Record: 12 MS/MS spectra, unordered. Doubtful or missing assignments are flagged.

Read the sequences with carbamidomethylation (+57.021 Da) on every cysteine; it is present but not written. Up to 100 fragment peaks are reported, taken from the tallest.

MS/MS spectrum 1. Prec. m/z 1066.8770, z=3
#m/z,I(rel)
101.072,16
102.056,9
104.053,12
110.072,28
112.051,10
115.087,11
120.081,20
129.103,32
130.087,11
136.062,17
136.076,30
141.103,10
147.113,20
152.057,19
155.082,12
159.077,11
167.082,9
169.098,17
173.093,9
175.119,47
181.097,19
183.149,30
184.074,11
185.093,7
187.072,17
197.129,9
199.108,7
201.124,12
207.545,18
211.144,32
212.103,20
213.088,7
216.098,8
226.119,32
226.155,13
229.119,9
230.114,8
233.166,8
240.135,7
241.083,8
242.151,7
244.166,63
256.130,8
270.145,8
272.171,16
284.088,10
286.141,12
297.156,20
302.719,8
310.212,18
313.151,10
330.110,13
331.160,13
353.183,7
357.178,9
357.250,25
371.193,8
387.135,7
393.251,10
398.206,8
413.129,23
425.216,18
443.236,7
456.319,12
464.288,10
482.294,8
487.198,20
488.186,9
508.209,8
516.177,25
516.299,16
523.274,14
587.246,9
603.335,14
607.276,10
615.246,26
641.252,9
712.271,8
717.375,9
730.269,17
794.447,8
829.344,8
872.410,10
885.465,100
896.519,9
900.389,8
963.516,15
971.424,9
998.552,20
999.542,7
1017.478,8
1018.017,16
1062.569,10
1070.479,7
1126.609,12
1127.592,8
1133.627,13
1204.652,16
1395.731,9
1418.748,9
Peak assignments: 101.072 [imm Q] | 104.053 [imm M] | 159.077 [b2] | 175.119 [y1] | 212.103 [b3-H2O] | 230.114 [b3] | 270.145 [int(ATP)] | 297.156 [int(PQA)] | 310.212 [int(PIV)] | 313.151 [b4-H2O] | 331.160 [b4] | 357.178 [int(SATP)] | 398.206 [int(PTAQ)] | 425.216 [int(PQAQ)] | 443.236 [y8++] | 516.299 [y4] | 603.335 [y5] | 717.375 [y6] | 794.447 [b9-H2O] | 885.465 [y8] | 998.552 [y9] | 1126.609 [y10] | 1133.627 [b12-NH3] | 1204.652 [b13-NH3]
Top candidate: ASATPIVTALPQAQSTVS[+79.9663]PTAQLPANSPIMR
ID confidence: 0.60
Competing matches: ASATPIVT[+79.9663]ALPQAQSTVSPTAQLPANSPIMR (0.10); ASATPIVTALPQAQS[+79.9663]TVSPTAQLPANSPIMR (0.05); ASATPIVTALPQAQST[+79.9663]VSPTAQLPANSPIMR (0.05); something else (0.20)

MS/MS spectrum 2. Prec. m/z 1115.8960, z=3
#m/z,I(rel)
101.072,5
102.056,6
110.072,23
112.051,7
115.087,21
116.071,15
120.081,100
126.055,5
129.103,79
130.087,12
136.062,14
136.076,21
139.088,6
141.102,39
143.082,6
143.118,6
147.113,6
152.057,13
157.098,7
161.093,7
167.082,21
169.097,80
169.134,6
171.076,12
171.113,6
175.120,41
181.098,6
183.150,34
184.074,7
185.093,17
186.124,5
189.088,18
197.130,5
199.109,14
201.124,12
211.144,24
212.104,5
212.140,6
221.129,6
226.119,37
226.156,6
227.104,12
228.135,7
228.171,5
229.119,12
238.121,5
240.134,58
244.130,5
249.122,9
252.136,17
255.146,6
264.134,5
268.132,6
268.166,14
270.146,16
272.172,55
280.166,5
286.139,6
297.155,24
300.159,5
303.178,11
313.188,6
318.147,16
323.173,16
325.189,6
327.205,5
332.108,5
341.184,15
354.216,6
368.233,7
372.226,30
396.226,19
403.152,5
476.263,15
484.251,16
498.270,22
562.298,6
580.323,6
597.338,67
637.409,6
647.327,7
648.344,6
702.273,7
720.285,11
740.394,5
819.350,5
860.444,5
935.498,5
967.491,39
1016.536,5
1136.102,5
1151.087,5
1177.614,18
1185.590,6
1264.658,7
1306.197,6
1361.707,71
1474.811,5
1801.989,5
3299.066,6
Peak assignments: 102.056 [imm E] | 120.081 [imm F] | 161.093 [a2] | 171.076 [b2-H2O] | 175.120 [y1] | 189.088 [b2] | 255.146 [y2-NH3] | 272.172 [y2] | 286.139 [int(DAV)] | 300.159 [int(VEA)] | 318.147 [b3-H2O] | 327.205 [int(PTK)] | 332.108 [int(TDD)] | 484.251 [y9++] | 498.270 [y4] | 597.338 [y5] | 720.285 [b7-H2O] | 819.350 [b8-H2O] | 967.491 [y9] | 1264.658 [y12] | 1361.707 [y13] | 1474.811 [y14]
Top candidate: STFTDDAVVEALKS[+79.9663]PTKIPSPLPASDVPEPR isolated at M+1
ID confidence: 0.80
Competing matches: STFTDDAVVEALKSPT[+79.9663]KIPSPLPASDVPEPR isolated at M+1 (0.10); something else (0.10)

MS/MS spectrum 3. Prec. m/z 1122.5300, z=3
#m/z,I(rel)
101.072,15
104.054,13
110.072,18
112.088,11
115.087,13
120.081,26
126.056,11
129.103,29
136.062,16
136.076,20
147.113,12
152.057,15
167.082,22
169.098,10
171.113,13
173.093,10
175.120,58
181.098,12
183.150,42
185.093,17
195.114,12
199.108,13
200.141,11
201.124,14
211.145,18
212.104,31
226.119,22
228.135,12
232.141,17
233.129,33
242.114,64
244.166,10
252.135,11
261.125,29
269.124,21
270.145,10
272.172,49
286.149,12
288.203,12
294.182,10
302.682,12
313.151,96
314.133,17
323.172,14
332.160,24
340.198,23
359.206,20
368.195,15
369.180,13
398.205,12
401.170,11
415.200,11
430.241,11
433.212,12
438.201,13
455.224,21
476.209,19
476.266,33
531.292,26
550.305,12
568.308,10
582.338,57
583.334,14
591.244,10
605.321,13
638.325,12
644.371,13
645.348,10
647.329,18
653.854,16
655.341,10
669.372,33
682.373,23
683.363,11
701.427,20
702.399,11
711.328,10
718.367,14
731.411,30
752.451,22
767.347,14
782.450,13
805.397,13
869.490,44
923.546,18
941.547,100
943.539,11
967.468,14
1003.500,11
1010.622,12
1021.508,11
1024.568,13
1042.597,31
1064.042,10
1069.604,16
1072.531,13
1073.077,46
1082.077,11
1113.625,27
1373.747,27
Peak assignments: 104.054 [imm M] | 112.088 [imm R-NH3] | 136.076 [imm Y] | 175.120 [y1] | 201.124 [b2] | 212.104 [int(PGG)] | 242.114 [int(SPG)] | 252.135 [int(ATP-H2O)] | 269.124 [int(PNG)] | 270.145 [int(ATP)] | 272.172 [y2] | 314.133 [int(PTD)] | 332.160 [int(PYA)] | 359.206 [y3] | 368.195 [int(PNGV)] | 430.241 [y4] | 433.212 [int(PYAT)] | 455.224 [int(PNGVS)] | 531.292 [y5] | 550.305 [b6-H2O] | 568.308 [b6] | 638.325 [b7-NH3] | 644.371 [y6] | 655.341 [b7] | 731.411 [y7] | 923.546 [y9-H2O] | 941.547 [y9] | 1024.568 [y10-H2O] | 1042.597 [y10] | 1113.625 [y11] | 1373.747 [y13]
Top candidate: LSPNGVSPGGVS[+79.9663]PTDVMGN[+0.9840]GSPYATPISLTASPR isolated at M+1
ID confidence: 0.85
Competing matches: something else (0.15)

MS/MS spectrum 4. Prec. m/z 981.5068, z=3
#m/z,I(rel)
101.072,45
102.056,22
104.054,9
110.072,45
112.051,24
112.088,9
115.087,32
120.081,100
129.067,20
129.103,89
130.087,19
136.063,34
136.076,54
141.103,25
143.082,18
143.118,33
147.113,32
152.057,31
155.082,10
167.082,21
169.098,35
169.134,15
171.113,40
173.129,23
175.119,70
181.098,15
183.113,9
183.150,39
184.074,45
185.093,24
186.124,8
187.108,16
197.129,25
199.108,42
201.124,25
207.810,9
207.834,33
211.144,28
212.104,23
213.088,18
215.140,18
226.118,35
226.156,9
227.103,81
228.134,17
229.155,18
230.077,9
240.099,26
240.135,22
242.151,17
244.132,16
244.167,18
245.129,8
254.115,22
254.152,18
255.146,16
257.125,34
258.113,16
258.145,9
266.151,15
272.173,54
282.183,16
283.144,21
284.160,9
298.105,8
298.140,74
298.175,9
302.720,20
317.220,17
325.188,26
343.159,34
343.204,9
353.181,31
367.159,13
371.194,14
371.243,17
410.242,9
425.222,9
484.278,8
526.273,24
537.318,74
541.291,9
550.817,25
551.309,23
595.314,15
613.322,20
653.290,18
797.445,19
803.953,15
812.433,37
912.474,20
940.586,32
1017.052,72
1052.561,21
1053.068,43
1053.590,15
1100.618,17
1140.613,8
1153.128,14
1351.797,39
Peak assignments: 101.072 [imm Q] | 102.056 [imm E] | 112.088 [imm R-NH3] | 120.081 [imm F] | 143.118 [a2] | 171.113 [b2] | 175.119 [y1] | 186.124 [y3++] | 242.151 [b3] | 255.146 [y2-NH3] | 272.173 [y2] | 282.183 [int(LAP)] | 298.140 [int(APE)] | 371.243 [y3] | 410.242 [int(PLAQ)] | 550.817 [y9++] | 797.445 [y7] | 812.433 [y14-H3PO4++] | 1017.052 [y18-H3PO4++] | 1052.561 [y19-H3PO4++] | 1053.068 [y19-H3PO4++ isotope] | 1100.618 [y9]
Top candidate: GLAPEASLAPLAQPS[+79.9663]IEDFRPTEVVPR isolated at M+2
ID confidence: 0.90
Competing matches: none

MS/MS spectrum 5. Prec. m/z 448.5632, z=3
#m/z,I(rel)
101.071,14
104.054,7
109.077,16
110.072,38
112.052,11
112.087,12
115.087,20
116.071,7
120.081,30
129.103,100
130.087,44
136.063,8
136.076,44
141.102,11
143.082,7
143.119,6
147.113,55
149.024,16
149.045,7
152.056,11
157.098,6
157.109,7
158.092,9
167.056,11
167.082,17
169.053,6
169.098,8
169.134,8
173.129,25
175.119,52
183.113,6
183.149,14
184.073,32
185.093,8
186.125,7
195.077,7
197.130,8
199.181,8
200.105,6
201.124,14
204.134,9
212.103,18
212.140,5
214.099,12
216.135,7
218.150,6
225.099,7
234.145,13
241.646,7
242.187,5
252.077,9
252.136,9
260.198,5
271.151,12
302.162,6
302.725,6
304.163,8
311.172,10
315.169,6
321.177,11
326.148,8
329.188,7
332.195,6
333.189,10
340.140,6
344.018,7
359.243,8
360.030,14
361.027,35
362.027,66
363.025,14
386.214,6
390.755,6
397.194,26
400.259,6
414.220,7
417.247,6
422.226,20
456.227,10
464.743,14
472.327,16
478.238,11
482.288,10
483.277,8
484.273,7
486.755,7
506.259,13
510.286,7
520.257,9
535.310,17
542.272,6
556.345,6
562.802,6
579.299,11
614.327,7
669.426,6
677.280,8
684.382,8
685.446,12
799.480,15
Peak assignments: 112.087 [imm R-NH3] | 129.103 [y1-H2O] | 130.087 [y1-NH3] | 147.113 [y1] | 216.135 [y2-H2O] | 234.145 [y2] | 271.151 [b2] | 321.177 [y3] | 397.194 [b4-H3PO4] | 422.226 [y4] | 535.310 [y5] | 677.280 [b6-H2O]
Top candidate: RNS[+79.9663]GISLLTSSK isolated at M+1
ID confidence: 0.80
Competing matches: RNSGIS[+79.9663]LLTSSK isolated at M+1 (0.15)

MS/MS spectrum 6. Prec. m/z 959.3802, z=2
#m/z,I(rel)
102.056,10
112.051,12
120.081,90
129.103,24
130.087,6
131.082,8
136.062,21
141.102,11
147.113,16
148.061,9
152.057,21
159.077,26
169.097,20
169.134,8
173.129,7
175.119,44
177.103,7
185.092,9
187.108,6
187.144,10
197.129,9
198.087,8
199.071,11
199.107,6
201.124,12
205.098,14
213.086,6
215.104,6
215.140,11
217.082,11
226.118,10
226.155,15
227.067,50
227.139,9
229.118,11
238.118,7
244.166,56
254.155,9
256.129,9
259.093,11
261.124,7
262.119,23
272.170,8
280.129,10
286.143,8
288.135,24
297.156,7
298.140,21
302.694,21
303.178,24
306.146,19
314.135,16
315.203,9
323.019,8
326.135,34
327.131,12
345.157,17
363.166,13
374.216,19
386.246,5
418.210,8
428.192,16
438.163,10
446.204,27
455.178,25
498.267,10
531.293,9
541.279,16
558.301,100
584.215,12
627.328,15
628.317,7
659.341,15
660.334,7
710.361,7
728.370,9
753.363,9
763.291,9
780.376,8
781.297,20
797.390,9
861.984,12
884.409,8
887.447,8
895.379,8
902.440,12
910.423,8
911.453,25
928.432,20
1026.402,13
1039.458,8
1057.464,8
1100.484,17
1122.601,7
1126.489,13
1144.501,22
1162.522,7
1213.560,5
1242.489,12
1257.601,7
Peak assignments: 102.056 [imm E] | 120.081 [imm F] | 131.082 [a2] | 159.077 [b2] | 175.119 [y1] | 238.118 [int(PSA-H2O)] | 256.129 [int(PSA)] | 262.119 [int(GFG)] | 288.135 [b3-H2O] | 303.178 [y2] | 306.146 [b3] | 345.157 [b4-H2O] | 363.166 [b4] | 374.216 [y3] | 446.204 [b5-H2O] | 541.279 [y5-NH3] | 558.301 [y5] | 627.328 [y6-H3PO4] | 728.370 [y7-H3PO4] | 1026.402 [y9-H3PO4] | 1242.489 [y11-H3PO4]
Top candidate: TGFGTLSEMS[+79.9663]TS[+79.9663]PSAQR isolated at M+1
ID confidence: 0.90
Competing matches: none

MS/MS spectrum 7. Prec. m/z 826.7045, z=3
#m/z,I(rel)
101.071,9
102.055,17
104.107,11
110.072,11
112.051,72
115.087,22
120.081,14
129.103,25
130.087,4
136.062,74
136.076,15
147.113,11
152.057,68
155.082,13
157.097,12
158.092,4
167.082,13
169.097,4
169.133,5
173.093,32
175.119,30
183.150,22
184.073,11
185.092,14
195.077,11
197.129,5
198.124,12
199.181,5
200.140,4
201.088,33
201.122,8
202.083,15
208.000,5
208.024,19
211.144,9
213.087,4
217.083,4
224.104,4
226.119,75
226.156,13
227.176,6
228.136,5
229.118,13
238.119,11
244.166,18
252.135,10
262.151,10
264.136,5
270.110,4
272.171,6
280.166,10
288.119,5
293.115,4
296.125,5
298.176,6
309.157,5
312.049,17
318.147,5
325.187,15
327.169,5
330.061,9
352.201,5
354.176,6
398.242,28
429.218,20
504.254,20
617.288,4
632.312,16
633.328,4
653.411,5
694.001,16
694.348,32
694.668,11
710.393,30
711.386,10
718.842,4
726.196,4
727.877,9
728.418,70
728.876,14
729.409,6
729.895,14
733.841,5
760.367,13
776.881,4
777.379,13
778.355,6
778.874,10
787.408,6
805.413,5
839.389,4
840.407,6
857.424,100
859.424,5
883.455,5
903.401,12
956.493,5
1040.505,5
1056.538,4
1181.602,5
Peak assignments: 102.055 [imm E] | 129.103 [y1-H2O] | 130.087 [y1-NH3] | 147.113 [y1] | 173.093 [a2] | 201.088 [b2] | 226.156 [y2-H2O] | 244.166 [y2] | 270.110 [b3-H2O] | 288.119 [b3] | 398.242 [y4] | 787.408 [b17-H3PO4++] | 805.413 [y9-H3PO4] | 840.407 [y18-H3PO4++] | 903.401 [y9]
Top candidate: AESPLSDAAASPKPT[+79.9663]APGPSS[+79.9663]PGPK isolated at M+1
ID confidence: 0.40
Competing matches: AESPLSDAAASPKPT[+79.9663]APGPS[+79.9663]SPGPK isolated at M+1 (0.10); something else (0.50)

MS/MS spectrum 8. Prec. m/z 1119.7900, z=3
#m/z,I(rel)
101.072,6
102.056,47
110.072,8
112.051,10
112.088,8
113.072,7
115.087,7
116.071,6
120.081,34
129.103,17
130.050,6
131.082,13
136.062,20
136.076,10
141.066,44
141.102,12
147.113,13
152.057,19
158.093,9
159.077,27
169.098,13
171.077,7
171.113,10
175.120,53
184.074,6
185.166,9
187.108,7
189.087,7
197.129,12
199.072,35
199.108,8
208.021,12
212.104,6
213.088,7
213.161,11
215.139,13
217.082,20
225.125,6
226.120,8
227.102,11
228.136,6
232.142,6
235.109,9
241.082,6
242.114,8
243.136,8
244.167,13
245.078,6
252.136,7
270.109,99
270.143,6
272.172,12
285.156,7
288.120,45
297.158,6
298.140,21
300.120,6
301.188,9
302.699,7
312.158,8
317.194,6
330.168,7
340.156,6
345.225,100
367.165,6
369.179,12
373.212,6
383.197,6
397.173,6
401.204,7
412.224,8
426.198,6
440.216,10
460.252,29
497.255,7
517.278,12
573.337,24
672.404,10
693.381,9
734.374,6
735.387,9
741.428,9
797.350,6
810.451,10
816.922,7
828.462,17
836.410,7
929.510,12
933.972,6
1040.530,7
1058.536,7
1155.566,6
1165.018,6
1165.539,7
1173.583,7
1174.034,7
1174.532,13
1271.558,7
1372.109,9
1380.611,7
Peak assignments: 101.072 [imm Q] | 102.056 [imm E] | 112.088 [imm R-NH3] | 120.081 [imm F] | 131.082 [a2] | 141.066 [b2-H2O] | 158.093 [y1-NH3] | 159.077 [b2] | 171.077 [int(TS-H2O)] | 171.113 [int(LG)] | 175.120 [y1] | 185.166 [int(VI-CO)] | 189.087 [int(TS)] | 199.072 [int(SE-H2O)] | 213.088 [int(PD)] | 213.161 [int(VI)] | 215.139 [int(EL-CO)] | 217.082 [int(SE)] | 225.125 [int(EL-H2O)] | 228.136 [int(LGG)] | 243.136 [int(EL)] | 245.078 [int(DE)] | 270.109 [b3-H2O] | 288.120 [b3] | 312.158 [int(SEL-H2O)] | 330.168 [int(SEL)] | 345.225 [y3] | 373.212 [a4] | 383.197 [b4-H2O] | 401.204 [b4] | 440.216 [b5-H2O] | 460.252 [y4] | 573.337 [y5] | 672.404 [y6] | 741.428 [y7-H3PO4] | 828.462 [y8-H3PO4] | 929.510 [y9-H3PO4] | 1173.583 [y11-H3PO4] | 1174.034 [y21-H3PO4++] | 1174.532 [y21-H3PO4++ isotope] | 1271.558 [y11]
Top candidate: ASELGGSET[+79.9663]PDRAQNDDFDDETSS[+79.9663]VIDGLR isolated at M+1
ID confidence: 0.50
Competing matches: ASELGGS[+79.9663]ETPDRAQNDDFDDETSS[+79.9663]VIDGLR isolated at M+1 (0.20); ASELGGSET[+79.9663]PDRAQNDDFDDETS[+79.9663]SVIDGLR isolated at M+1 (0.10); ASELGGS[+79.9663]ETPDRAQNDDFDDETS[+79.9663]SVIDGLR isolated at M+1 (0.05); something else (0.15)

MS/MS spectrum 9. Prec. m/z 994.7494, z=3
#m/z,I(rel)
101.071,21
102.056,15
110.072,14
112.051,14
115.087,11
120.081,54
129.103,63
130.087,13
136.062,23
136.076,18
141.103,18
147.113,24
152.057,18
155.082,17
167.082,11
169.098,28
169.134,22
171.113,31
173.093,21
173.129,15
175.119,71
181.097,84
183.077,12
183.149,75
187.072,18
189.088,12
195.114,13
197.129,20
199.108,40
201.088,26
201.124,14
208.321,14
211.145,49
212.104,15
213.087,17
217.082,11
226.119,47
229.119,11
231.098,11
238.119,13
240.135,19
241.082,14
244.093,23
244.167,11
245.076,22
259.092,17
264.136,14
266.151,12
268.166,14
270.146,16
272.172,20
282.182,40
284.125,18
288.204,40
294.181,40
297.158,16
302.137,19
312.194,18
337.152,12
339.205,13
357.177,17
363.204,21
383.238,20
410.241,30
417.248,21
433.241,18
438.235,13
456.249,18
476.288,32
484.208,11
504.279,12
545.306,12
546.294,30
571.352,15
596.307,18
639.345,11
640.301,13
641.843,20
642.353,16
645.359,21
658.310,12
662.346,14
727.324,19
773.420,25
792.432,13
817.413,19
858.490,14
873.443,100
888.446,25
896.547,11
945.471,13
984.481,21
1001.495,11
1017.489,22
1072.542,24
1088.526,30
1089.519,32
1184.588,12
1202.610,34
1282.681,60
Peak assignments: 101.071 [imm Q] | 102.056 [imm E] | 120.081 [imm F] | 175.119 [y1] | 189.088 [b2] | 270.146 [b3-H2O] | 288.204 [y2] | 357.177 [b4-H3PO4] | 417.248 [y3] | 456.249 [b5-H3PO4] | 546.294 [y4] | 645.359 [y5] | 773.420 [y6] | 888.446 [y7] | 1017.489 [y8] | 1088.526 [y9]
Top candidate: TSVS[+79.9663]VGT[+79.9663]PVADQFADEEAEDQVEELR isolated at M+1
ID confidence: 0.80
Competing matches: T[+79.9663]SVSVGT[+79.9663]PVADQFADEEAEDQVEELR isolated at M+1 (0.05); something else (0.15)

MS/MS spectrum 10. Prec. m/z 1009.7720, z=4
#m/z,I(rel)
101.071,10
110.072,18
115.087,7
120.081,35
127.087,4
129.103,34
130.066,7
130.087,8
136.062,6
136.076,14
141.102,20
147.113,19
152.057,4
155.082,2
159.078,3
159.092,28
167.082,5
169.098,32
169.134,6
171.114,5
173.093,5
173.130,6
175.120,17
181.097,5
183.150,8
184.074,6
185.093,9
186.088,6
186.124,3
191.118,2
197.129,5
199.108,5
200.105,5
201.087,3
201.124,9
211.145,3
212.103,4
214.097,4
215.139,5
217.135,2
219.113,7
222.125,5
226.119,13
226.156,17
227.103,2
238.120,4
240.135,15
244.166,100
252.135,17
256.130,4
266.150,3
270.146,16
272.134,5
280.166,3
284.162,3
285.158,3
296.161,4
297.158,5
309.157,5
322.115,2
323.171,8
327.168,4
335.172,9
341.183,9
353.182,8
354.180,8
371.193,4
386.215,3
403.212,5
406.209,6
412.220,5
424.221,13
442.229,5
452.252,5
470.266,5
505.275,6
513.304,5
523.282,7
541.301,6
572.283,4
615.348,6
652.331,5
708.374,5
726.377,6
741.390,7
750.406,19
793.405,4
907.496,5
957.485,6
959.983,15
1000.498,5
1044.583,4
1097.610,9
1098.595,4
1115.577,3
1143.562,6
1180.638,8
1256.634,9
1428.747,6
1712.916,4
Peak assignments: 101.071 [imm Q] | 110.072 [imm H] | 129.103 [y1-H2O] | 130.087 [y1-NH3] | 141.102 [a2] | 147.113 [y1] | 159.092 [imm W] | 169.098 [b2] | 222.125 [b3-H2O] | 226.156 [y2-H2O] | 240.135 [b3] | 244.166 [y2] | 252.135 [int(PAT-H2O)] | 266.150 [int(PPA)] | 270.146 [int(PAT)] | 285.158 [int(VGQ)] | 323.171 [b4-H2O] | 341.183 [b4] | 371.193 [int(PATT)] | 403.212 [int(PPAH)] | 412.220 [y11+++] | 424.221 [b5-H2O] | 442.229 [b5] | 470.266 [int(PATTV)] | 513.304 [a6] | 523.282 [b6-H2O] | 541.301 [b6] | 708.374 [b8-H2O] | 726.377 [b8] | 741.390 [y14-H2O++] | 750.406 [y14++] | 1097.610 [y10]
Top candidate: APATTVGQPSLNPLSRPVPIDGSVT[+79.9663]PPAHPTADGLWIPK isolated at M+1
ID confidence: 0.40
Competing matches: APATTVGQPSLNPLSRPVPIDGS[+79.9663]VTPPAHPTADGLWIPK isolated at M+1 (0.15); APATTVGQPS[+79.9663]LNPLSRPVPIDGSVTPPAHPTADGLWIPK isolated at M+1 (0.15); APATTVGQPSLNPLS[+79.9663]RPVPIDGSVTPPAHPTADGLWIPK isolated at M+1 (0.15); something else (0.15)

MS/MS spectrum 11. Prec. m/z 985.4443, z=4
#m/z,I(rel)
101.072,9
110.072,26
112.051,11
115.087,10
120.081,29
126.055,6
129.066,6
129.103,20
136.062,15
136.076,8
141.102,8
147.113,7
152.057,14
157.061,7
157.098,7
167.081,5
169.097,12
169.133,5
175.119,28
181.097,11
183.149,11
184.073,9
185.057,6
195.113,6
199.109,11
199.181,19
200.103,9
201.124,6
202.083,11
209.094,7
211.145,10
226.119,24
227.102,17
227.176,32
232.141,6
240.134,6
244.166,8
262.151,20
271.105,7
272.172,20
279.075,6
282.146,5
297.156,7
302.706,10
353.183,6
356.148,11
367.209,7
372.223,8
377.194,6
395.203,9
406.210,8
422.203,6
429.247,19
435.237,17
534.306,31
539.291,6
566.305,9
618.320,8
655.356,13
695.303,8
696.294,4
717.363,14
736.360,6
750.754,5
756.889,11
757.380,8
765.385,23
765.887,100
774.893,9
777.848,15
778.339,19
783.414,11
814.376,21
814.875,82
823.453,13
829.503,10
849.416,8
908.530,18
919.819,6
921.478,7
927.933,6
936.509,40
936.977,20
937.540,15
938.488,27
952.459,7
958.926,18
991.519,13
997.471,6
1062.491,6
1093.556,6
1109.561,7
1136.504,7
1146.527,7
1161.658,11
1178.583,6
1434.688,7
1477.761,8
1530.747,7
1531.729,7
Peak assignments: 101.072 [imm Q] | 175.119 [y1] | 262.151 [y2] | 655.356 [b6] | 823.453 [b8] | 849.416 [y8] | 936.509 [b9] | 958.926 [y18++] | 1062.491 [y29+++] | 1136.504 [y21++] | 1161.658 [b11]
Top candidate: RIEAGQPAIPQPT[+79.9663]PEPEEPPAVDDDKDDANSISDSR isolated at M+2
ID confidence: 0.40
Competing matches: RIEAGQPAIPQ[+0.9840]PT[+79.9663]PEPEEPPAVDDDKDDANSISDSR isolated at M+1 (0.25); something else (0.35)

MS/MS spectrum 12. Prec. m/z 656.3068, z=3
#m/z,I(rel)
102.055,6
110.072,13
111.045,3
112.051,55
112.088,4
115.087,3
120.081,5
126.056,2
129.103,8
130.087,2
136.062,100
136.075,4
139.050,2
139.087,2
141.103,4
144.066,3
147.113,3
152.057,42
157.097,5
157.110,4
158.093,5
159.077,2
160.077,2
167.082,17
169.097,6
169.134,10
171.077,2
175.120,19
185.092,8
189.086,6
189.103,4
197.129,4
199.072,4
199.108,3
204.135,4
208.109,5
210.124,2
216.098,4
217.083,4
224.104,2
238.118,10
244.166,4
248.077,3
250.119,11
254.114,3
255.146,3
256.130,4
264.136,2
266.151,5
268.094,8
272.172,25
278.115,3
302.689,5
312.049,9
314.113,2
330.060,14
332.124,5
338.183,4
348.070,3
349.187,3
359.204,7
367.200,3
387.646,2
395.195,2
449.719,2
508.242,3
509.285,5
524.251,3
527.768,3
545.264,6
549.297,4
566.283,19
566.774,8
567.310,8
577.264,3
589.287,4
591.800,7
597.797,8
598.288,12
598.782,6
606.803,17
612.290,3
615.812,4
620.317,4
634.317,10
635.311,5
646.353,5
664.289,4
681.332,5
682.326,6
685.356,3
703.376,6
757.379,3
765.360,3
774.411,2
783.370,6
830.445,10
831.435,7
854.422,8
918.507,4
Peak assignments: none
Top candidate: not identified

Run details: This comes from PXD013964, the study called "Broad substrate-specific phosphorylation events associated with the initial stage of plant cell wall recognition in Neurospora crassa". The material is from Neurospora crassa. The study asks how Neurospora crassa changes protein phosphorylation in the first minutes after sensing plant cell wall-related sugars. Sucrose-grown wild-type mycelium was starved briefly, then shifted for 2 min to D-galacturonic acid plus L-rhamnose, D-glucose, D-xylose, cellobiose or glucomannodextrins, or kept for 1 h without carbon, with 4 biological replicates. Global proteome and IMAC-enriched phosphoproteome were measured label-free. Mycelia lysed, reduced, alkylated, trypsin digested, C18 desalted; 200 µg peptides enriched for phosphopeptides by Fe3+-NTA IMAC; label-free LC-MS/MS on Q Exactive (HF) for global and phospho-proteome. Protease used: trypsin.